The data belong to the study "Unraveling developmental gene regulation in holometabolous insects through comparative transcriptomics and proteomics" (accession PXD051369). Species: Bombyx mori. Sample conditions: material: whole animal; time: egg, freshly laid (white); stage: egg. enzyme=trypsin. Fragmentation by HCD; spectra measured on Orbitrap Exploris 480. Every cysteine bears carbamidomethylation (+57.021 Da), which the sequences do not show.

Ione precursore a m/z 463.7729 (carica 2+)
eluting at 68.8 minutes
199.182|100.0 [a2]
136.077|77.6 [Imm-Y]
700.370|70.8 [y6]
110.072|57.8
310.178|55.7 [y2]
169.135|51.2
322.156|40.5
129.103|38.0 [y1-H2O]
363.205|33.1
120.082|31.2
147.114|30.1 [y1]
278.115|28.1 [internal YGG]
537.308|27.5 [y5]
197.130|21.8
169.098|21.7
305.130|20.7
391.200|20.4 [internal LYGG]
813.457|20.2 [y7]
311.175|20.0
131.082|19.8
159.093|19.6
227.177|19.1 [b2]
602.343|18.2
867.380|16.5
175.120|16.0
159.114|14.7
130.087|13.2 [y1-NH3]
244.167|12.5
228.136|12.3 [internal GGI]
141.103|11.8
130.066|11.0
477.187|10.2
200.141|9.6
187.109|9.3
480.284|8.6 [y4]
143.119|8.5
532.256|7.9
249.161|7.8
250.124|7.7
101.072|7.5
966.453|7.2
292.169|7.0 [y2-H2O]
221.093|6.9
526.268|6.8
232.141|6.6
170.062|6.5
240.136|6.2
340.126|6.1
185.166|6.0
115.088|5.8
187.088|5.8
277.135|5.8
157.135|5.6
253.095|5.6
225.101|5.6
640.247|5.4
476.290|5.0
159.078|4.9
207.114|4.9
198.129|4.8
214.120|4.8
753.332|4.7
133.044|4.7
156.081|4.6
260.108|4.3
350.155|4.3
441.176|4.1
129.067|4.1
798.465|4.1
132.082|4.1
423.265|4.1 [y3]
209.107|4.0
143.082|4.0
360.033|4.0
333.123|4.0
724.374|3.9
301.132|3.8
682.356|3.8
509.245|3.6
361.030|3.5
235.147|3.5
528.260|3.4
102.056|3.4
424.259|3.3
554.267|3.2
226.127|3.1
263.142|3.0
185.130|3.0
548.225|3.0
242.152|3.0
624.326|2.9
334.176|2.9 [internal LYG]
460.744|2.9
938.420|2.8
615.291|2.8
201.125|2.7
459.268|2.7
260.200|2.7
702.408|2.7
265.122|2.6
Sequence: LLYGGIYK
How sure: 0.99
Runners-up: none close
Precursor mass error: +4.3 ppm
Cleavages seen: 7 of 7
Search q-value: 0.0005
From protein: UDP-galactose 4-epimerase (692916, Q2F5U7)
Position in protein: 199-206
Order not shown by the fragments: none